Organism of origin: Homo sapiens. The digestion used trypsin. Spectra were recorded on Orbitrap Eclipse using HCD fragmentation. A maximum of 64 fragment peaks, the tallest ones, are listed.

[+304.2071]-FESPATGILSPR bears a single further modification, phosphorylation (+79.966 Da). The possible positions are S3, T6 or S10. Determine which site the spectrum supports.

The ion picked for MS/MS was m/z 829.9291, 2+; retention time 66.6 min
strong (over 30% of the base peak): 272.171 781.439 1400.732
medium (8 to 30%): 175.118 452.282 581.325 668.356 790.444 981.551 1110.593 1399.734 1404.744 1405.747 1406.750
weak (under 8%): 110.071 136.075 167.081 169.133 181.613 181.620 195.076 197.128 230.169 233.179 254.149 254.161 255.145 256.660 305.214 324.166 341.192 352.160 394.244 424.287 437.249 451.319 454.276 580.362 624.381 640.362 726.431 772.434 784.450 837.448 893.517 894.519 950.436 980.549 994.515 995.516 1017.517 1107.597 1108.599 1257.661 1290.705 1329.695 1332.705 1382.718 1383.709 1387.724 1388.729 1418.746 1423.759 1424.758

Agreement with b7 at 994.515 and b8 at 1107.597 is found for S10 but not for T6. With the modification on S10 there is a fit to b3 at 668.356, b7 at 994.515 and b8 at 1107.597; with it on S3 there is not. The modification resides on S10; written in full, [+304.2071]-FESPATGILS[+79.9663]PR.

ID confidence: very strong
Explained peaks: {"y1": 175.118, "y2-H2O": 254.161, "y2-NH3": 255.145, "y2": 272.171, "cleaved tag": 305.214, "y3-H3PO4": 341.192, "a1": 424.287, "b1": 452.282, "y4-H3PO4": 454.276, "b2": 581.325, "y6-H3PO4": 624.381, "a3": 640.362, "b3": 668.356, "y9-H3PO4": 893.517, "y10-H3PO4": 980.549, "b7": 994.515, "b8": 1107.597}